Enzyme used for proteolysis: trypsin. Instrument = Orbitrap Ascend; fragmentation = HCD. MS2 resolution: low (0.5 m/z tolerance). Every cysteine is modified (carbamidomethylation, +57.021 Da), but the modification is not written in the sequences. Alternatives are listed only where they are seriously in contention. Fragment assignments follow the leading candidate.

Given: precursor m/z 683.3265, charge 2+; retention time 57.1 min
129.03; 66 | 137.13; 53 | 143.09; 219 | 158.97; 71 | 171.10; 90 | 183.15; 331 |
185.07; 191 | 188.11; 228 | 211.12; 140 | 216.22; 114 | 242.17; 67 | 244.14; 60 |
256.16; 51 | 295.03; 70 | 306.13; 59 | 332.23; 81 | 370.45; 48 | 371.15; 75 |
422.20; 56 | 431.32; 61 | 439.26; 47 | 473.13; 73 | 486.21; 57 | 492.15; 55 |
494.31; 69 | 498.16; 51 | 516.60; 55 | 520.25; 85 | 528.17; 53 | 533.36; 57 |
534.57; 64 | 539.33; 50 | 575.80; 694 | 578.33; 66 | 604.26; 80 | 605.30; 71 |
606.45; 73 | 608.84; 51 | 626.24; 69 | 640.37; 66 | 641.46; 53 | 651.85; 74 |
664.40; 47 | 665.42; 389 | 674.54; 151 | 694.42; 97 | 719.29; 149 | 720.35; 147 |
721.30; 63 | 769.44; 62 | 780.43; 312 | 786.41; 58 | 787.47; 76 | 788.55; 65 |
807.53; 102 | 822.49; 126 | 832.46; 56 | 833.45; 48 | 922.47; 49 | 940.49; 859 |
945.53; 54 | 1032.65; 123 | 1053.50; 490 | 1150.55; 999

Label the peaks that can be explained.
[(185.07, "y1"), (332.23, "y2"), (431.32, "y3"), (578.33, "y4"), (665.42, "y5"), (780.43, "y6"), (940.49, "y7"), (1053.50, "y8"), (1150.55, "y9"), (575.80, "y9^2+"), (216.22, "b2"), (922.47, "y7-H2O"), (188.11, "a2"), (674.54, "p-H2O^2+")]

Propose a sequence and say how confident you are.
NTPLCDSFVFR[Label:13C(6)15N(4)]
Assignment confidence: very high, 99%
Lower-ranked matches: none found